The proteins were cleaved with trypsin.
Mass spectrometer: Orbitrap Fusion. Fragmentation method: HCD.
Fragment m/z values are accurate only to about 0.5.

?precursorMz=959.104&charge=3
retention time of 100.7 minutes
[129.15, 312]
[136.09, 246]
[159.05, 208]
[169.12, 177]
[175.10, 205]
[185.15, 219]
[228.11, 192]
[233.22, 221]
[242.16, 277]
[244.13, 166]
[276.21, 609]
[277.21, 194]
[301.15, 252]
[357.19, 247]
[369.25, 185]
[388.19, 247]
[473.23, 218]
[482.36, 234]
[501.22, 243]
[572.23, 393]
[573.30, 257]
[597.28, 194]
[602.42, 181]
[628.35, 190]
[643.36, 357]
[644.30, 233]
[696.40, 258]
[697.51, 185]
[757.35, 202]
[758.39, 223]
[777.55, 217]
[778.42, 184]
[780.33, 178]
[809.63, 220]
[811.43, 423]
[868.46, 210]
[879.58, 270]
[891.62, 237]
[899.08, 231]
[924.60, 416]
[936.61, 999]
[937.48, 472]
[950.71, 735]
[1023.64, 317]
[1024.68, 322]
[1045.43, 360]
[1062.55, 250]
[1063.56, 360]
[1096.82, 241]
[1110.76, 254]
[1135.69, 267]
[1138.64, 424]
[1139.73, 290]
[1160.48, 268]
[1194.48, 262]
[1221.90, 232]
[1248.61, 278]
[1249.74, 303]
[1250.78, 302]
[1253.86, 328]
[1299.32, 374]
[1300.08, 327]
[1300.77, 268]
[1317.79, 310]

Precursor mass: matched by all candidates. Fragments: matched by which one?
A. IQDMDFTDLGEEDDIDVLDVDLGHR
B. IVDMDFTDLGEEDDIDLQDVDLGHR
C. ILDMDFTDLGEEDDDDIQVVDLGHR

Best fit: A
b and y ions with a match: 16 for A, 8 for B and 8 for C.

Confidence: 99%
Marked peaks:
175.10 y1
185.15 y3++
242.16 b2
357.19 b3
369.25 y3
482.36 y4
597.28 y5
696.40 y6
811.43 y7
899.08 y16++
924.60 y8
1023.64 y9
1062.55 b9-NH3
1063.56 y19++
1138.64 y10
1139.73 y10 isotope
1194.48 y21++
1248.61 b11-NH3
1253.86 b22++
1317.79 y23++